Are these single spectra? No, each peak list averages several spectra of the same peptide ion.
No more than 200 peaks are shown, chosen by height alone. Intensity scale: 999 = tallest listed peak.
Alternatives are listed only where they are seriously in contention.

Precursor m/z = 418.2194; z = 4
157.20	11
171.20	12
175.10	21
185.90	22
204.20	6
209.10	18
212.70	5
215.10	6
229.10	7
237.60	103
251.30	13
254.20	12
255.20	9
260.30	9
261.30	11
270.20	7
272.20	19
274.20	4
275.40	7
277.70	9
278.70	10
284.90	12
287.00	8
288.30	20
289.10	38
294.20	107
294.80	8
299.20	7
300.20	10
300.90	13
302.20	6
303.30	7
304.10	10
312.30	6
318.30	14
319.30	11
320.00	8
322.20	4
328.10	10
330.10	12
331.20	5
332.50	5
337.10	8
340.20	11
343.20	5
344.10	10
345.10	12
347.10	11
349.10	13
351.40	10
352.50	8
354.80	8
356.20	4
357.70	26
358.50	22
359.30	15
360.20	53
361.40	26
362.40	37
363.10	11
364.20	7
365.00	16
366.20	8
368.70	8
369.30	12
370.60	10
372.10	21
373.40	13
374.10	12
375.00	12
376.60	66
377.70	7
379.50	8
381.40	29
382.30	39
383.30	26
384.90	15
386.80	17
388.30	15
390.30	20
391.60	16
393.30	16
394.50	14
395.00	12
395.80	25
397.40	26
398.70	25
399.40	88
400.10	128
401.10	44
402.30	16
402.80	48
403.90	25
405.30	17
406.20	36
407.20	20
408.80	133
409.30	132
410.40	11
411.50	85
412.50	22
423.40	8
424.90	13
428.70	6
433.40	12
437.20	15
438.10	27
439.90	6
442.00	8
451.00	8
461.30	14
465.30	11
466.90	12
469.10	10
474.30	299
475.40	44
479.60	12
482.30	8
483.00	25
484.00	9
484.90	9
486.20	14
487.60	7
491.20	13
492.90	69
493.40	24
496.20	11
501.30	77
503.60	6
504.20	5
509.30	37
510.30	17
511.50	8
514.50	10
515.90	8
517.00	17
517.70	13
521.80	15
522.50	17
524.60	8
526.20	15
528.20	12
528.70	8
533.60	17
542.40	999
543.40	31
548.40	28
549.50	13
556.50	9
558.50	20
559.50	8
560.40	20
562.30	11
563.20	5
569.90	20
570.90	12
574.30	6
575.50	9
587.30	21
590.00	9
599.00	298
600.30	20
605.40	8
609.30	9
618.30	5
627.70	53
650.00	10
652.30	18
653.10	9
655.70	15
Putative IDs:
1. YHHQTFGIVIGGANR (confident, 99%)
PTMs: none
Formula: C75H112N24O20
Calculated monoisotopic mass: 1668.8485 Da
Share of listed intensity explained: 44%
Bonds covered: 6 of 14
Protein: ATP-dependent RNA helicase has1 (has1, Q09916)
Position in protein: 187-201
Species: Schizosaccharomyces pombe
Peak annotations: 175.10 -> y1 +R; 289.10 -> y2 +N; 360.20 -> y3 +A; 474.30 -> y5 +GG; 237.60 -> y5(2+); 587.30 -> y6 +I; 294.20 -> y6(2+); 438.10 -> b3 +YHH; 542.40 -> b9(2+); 599.00 -> b10(2+) +I; 400.10 -> y8(2+) or y4-17; 475.40 -> y5+i

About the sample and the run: Species: Schizosaccharomyces pombe. Ion dissociation was performed by CID. Fragment m/z values are accurate only to about 0.5.